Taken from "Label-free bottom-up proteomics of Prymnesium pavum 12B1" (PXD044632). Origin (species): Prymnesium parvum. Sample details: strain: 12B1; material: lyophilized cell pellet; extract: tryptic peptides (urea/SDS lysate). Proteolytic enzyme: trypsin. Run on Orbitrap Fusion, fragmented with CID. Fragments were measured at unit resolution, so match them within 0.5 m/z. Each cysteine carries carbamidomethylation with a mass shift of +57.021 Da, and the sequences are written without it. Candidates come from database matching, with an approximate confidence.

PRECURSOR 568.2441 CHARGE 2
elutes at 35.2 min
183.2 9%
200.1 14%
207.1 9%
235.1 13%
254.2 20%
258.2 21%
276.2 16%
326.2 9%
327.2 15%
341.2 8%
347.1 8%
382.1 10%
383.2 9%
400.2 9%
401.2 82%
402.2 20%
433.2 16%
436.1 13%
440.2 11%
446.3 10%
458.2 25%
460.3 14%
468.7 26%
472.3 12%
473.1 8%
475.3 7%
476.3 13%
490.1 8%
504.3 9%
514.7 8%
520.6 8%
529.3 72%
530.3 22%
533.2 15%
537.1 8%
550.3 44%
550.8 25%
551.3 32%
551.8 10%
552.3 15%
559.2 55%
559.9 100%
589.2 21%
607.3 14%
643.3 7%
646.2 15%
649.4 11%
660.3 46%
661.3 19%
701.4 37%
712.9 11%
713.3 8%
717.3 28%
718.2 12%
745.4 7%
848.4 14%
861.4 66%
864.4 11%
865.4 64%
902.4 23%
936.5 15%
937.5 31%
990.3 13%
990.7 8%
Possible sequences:
#1 ESAGMMGAPER - 0.99
Precursor mass error: -5.4 ppm
Bond coverage: 6 of 10
Protein: MIF4G domain-containing protein (AB1Y20_003917, A0AB34J936)
Species: Prymnesium parvum
Measured neutral mass: 1134.474 Da
Order not fixed by the main ion series: E1-S2, G4-M5, P9-R11
Fragment ions: 401.2 = y3; 529.3 = y5; 559.2 = p-H2O(2+); 660.3 = y6; 717.3 = b8-H2O; 458.2 = b5-H2O; 902.4 = y9-NH3; 530.3 = y5+i; 589.2 = b6-H2O; 402.2 = y3+i; 661.3 = y6+i; 327.2 = b4-H2O; 646.2 = b7-H2O; 848.4 = y8; 460.3 = y9(2+); 607.3 = b6; 476.3 = b5; 718.2 = b8-H2O+i; 472.3 = y4; 643.3 = y6-NH3